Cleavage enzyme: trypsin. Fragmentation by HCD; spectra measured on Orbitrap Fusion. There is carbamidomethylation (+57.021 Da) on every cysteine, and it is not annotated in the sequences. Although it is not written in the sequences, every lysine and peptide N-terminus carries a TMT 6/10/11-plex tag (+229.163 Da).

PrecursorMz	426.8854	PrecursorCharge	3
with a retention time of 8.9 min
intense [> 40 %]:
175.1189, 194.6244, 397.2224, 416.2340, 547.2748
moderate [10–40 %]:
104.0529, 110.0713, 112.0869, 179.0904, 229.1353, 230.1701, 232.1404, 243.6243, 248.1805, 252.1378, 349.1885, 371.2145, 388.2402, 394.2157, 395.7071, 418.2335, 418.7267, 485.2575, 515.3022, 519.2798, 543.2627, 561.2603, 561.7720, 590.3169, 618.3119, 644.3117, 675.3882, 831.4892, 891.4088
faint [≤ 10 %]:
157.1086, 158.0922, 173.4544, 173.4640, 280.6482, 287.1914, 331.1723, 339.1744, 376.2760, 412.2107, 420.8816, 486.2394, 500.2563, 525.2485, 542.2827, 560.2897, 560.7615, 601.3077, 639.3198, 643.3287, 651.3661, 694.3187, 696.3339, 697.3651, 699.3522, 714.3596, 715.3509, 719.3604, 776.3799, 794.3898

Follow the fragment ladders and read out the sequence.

Precursor at m/z 426.8854 and 3+, hence neutral mass 1277.634 Da.

y ladder, starting at 19.018 for water plus a proton, read from the C-terminus:
y1 175.1189: +156.1011 = R
y3 388.2402: +213.1213 = a mass that would fit G + R, or N + V
y5 560.2897: +172.0495 = a mass that would fit D + G
Mass difference, last y ion to MH+: 718.35 = a stretch of undetermined residues

Starting from a proton (1.007), the b series reads from the N-terminus:
b1 287.1914: +286.1841 = G with the terminal +229.16
b2 416.2340: +129.0426 = E
b3 547.2748: +131.0408 = M
b4 618.3119: +71.0371 = A
b5 719.3604: +101.0485 = T
b6 776.3799: +57.0195 = G
b7 891.4088: +115.0289 = a mass that would fit D
Final b -> MH+ less water: 369.22 = a stretch of undetermined residues

These singly charged ions give only part of the sequence: GEMATG<115.0289><213.1213>R.

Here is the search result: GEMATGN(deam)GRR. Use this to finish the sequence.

N(deam) accounts for the 115.0289 gap (calc. 115.027).
GR accounts for the 213.1213 gap (calc. 213.123).
The peptide's calculated mass is 1277.635 Da.

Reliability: 0.99
Fragment matches: 175.12 y1; 388.24 y3; 194.62 y3^2; 252.14 y4^2; 560.29 y5; 280.65 y5^2; 331.17 y6^2; 287.19 b1; 416.23 b2; 547.27 b3; 618.31 b4; 719.36 b5; 776.38 b6; 891.41 b7; 157.11 y1-H2O; 158.09 y1-NH3; 371.21 y3-NH3; 485.26 y4-H2O; 486.24 y4-NH3; 243.62 y4-NH3^2; 543.26 y5-NH3; 643.33 y6-H2O; 644.31 y6-NH3; 714.36 y7-H2O; 715.35 y7-NH3; 519.28 a3; 590.32 a4; 420.88 prec-H2O^3; 104.05 imm(M); 112.09 imm(R-NH3); 230.17 intact tag